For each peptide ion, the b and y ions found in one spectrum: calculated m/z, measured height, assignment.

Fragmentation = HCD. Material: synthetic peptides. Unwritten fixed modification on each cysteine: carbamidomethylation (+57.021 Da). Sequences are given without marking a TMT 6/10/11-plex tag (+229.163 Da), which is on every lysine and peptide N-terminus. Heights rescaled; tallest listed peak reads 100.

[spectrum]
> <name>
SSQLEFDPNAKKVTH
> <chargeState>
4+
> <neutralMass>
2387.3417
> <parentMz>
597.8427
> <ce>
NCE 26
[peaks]
(156.077 9) <y1>
(257.124 4) <y2>
(356.193 1) <y3>
(404.234 2) <b2>
(451.619 100) <y8^3>
(489.961 6) <y9^3>
(532.293 21) <b3>
(535.858 2) <y5^2>
(538.984 10) <y10^3>
(571.377 2) <y6^2>
(581.998 2) <y11^3>
(628.398 2) <y7^2>
(645.377 12) <b4>
(676.924 33) <y8^2>
(678.393 1) <b12^3>
(711.415 3) <b13^3>
(734.438 9) <y9^2>
(745.098 5) <b14^3>
(774.419 10) <b5>
(807.972 12) <y10^2>
(872.493 4) <y11^2>
(1036.515 10) <b7>

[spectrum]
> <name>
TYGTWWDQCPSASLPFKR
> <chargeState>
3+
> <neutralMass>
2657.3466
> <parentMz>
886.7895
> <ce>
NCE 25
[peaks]
(175.119 15) <y1>
(331.218 14) <b1>
(388.753 13) <y4^2>
(445.295 4) <y5^2>
(488.811 6) <y6^2>
(494.281 9) <b2>
(524.329 4) <y7^2>
(551.303 5) <b3>
(616.372 44) <y9^2>
(652.350 16) <b4>
(696.387 18) <y10^2>
(760.416 100) <y11^2>
(776.498 23) <y4>
(817.930 18) <y12^2>
(838.430 35) <b5>
(910.969 17) <y13^2>
(976.614 10) <y6>
(1004.009 11) <y14^2>
(1024.509 15) <b6>
(1047.651 4) <y7>
(1054.533 5) <y15^2>
(1083.044 15) <y16^2>
(1134.683 5) <y8>
(1139.536 55) <b7>
(1164.575 21) <y17^2>
(1231.736 38) <y9>
(1242.625 15) <b17^2>
(1267.594 13) <b8>
(1391.767 5) <y10>
(1427.625 15) <b9>

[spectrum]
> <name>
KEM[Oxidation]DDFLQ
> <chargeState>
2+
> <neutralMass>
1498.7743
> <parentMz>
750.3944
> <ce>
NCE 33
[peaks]
(147.076 38) <y1>
(260.160 17) <y2>
(407.229 1) <y3>
(489.770 27) <b4^2>
(547.284 100) <b5^2>
(587.428 5) <b1>
(620.818 65) <b6^2>
(677.360 55) <b7^2>
(716.471 2) <b2>
(1093.560 3) <b5>
(1240.628 3) <b6>
(1353.712 2) <b7>

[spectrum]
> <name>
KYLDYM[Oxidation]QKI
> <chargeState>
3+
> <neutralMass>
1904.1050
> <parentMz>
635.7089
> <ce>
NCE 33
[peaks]
(294.218 5) <b1^2>
(375.749 7) <b2^2>
(382.731 2) <y4^2>
(432.291 13) <b3^2>
(464.262 1) <y5^2>
(489.805 100) <b4^2>
(571.337 13) <b5^2>
(587.428 2) <b1>
(617.418 11) <y3>
(644.854 8) <b6^2>
(708.883 4) <b7^2>
(764.454 3) <y4>
(927.517 10) <y5>
(1042.544 3) <y6>
(1141.666 2) <b5>